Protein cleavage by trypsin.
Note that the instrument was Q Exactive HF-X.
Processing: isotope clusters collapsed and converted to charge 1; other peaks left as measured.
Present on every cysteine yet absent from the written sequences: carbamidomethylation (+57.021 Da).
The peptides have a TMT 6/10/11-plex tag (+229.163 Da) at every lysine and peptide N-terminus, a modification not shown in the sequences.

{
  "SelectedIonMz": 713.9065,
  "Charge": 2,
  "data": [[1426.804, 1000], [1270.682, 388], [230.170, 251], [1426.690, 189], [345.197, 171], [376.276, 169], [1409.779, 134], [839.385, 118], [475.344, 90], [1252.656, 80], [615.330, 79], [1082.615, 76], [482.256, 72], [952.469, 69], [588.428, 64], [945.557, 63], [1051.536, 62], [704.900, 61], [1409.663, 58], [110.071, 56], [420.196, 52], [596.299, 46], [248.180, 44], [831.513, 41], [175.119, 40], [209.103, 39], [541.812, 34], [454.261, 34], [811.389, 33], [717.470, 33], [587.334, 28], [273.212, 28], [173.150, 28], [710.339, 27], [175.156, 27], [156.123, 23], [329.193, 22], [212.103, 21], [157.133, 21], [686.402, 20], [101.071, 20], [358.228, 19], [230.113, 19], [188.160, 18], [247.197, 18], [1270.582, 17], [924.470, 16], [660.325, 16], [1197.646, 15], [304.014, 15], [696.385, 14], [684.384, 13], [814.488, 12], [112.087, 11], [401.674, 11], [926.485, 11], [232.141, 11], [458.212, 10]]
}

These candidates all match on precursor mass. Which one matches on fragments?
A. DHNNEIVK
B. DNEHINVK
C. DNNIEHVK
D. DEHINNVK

Final answer: A, DHNNEIVK. For the b and y ions, the match counts are 16 for A, 7 for B, 7 for C and 7 for D.

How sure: secure, 99%
Marked peaks: 110.071 = imm(H); 230.170 = intact tag; 345.197 = b1+; 376.276 = y1+; 420.196 = b5++; 454.261 = a2+; 475.344 = y2+; 482.256 = b2+; 541.812 = y7++; 588.428 = y3+; 596.299 = b3+; 704.900 = precursor-H2O++; 710.339 = b4+; 717.470 = y4+; 811.389 = a5+; 814.488 = y5-NH3+; 831.513 = y5+; 839.385 = b5+; 924.470 = a6+; 945.557 = y6+; 952.469 = b6+; 1051.536 = b7+; 1082.615 = y7+; 1426.804 = precursor+